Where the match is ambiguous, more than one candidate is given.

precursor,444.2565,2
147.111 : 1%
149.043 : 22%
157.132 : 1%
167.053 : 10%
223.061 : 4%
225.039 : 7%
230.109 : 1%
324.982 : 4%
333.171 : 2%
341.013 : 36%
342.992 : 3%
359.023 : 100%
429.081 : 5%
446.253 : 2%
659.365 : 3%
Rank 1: ERRLDAK [probable, 90%]
Modifications: none | Monoisotopic mass: 886.4985 Da | Precursor mass error: -0.0 ppm | Residues whose order the peaks leave open: E1-R3, D5-A6
Ions assigned:
m/z 147.11: y1+
m/z 333.17: y3+
m/z 446.25: y4+

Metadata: The sample originates from Arabidopsis thaliana. Protease for the digest: trypsin. Acquired on Orbitrap Exploris 480 with HCD.